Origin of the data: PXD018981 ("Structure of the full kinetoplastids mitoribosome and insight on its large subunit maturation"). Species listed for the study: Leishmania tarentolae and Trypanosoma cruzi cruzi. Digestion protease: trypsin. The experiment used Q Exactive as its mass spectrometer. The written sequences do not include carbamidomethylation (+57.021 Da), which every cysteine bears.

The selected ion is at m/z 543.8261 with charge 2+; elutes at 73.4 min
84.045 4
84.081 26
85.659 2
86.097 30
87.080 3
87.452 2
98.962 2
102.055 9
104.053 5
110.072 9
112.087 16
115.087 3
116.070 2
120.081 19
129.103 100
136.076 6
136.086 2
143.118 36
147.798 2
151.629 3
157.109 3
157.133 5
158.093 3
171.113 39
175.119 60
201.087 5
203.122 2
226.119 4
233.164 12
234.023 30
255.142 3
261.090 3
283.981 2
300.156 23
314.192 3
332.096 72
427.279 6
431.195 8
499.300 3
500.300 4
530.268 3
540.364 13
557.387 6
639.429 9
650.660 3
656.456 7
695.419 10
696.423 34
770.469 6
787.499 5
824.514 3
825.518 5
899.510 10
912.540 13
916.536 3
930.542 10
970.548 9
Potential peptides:
1. VAEMVLLRR: 0.99
Elemental formula: C47H87N15O12S | Mass error: -0.3 ppm | Explained intensity: 47% | Backbone bonds with an ion: 5 of 8 | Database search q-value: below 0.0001 | From protein: Uncharacterized protein (LtaPh_3301000, A0A640KPW1) | Residues the ladder does not order: V1-A2, L6-R8
Interpreted peaks: 175.119 (y1), 171.113 (b2), 143.118 (a2), 86.097 (imm(L/I)), 300.156 (b3), 112.087 (imm(R-NH3)), 912.540 (b8), 540.364 (y4-NH3), 899.510 (y7-NH3), 102.055 (imm(E)), 970.548 (y8-NH3), 639.429 (y5-NH3), 431.195 (b4), 656.456 (y5), 427.279 (y3-NH3), 557.387 (y4), 770.469 (y6-NH3), 201.087 (internal-AE), 787.499 (y6), 104.053 (imm(M)), 84.045 (imm(E-H2O)), 916.536 (y7), 261.090 (internal-EM), 158.093 (y1-NH3), 530.268 (b5), 314.192 (y2-NH3), 157.109 (y1-H2O)